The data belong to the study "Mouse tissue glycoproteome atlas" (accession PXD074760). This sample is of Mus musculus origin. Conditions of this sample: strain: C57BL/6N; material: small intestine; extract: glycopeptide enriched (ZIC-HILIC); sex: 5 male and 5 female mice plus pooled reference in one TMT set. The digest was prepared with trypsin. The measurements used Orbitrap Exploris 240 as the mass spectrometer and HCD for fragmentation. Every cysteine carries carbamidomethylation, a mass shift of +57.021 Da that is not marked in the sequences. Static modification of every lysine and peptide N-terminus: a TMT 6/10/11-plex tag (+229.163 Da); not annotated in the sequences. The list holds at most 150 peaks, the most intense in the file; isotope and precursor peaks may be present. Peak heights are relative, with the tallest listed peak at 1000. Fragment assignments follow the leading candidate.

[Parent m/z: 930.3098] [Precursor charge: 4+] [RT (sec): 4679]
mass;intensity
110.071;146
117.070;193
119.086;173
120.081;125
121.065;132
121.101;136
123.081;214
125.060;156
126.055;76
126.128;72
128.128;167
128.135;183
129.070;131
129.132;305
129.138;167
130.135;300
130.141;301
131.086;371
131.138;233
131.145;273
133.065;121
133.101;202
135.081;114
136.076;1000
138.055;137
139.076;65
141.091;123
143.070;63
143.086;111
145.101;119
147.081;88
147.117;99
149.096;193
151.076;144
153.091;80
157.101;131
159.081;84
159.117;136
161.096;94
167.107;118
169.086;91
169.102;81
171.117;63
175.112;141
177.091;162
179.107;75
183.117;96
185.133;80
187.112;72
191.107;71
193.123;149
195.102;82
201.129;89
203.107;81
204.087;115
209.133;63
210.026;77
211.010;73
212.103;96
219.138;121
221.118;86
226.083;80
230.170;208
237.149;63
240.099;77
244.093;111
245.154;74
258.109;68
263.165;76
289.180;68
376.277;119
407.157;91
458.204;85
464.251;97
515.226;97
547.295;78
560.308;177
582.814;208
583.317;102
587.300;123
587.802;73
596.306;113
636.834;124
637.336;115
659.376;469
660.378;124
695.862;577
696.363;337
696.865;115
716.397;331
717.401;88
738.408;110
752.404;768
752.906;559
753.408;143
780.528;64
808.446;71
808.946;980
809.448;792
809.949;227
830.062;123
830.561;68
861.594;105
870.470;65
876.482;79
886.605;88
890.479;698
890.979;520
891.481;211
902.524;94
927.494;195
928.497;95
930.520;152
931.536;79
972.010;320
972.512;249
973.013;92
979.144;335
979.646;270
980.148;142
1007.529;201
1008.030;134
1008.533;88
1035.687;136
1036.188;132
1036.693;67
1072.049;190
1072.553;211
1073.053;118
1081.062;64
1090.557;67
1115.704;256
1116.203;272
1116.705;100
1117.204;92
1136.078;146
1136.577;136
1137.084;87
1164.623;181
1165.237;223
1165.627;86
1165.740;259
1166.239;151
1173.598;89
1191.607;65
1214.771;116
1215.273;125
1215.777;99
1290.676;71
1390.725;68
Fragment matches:
376.277  y1 +K
861.594  y3 +QK
780.528  y7(2+)
830.062  y8(2+) +V
886.605  y9(2+) +I
979.144  y11(2+) +GQ
1035.687  y12(2+) +I
1115.704  y13(2+) +C
1165.237  y14(2+) +V
1214.771  y15(2+) +V
560.308  b3 +CVA
659.376  b4 +V
716.397  b5 +G
870.470  b7 +PG
927.494  b8 +G
1090.557  b9 +Y
1191.607  b10 +T
1290.676  b11 +V
1173.598  b10-18
212.103  internal GPG
136.076  immonium Y
230.170  whole tag
126.128  tag reporter
128.128  tag reporter
128.135  tag reporter
129.132  tag reporter
129.138  tag reporter
130.135  tag reporter
130.141  tag reporter
131.138  tag reporter
131.145  tag reporter
660.378  b4 13C
717.401  b5 13C
830.561  y8(2+) 13C
928.497  b8 13C
979.646  y11(2+) 13C
980.148  y11(2+) 13C2
1036.188  y12(2+) 13C
1036.693  y12(2+) 13C2
1116.203  y13(2+) 13C
1116.705  y13(2+) 13C2
1117.204  y13(2+) 13C3
1165.740  y14(2+) 13C
1166.239  y14(2+) 13C2
1215.273  y15(2+) 13C
1215.777  y15(2+) 13C2
Candidate: CVAVGPGGYTVVVCIGQIVLLKDQKK
Estimated confidence: 99%
Next best: none close
Modified residues: only the fixed ones; Theoretical neutral mass: 3717.1861 Da; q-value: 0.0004; From protein: WD repeat-containing protein 1 (Wdr1, O88342); Position in protein: 412-437; Organism: Mus musculus; Precursor neutral mass: 3717.210 Da; Order taken from the database: C1-A3, P6-G7, G16-Q17, L20-D23, Q24-K25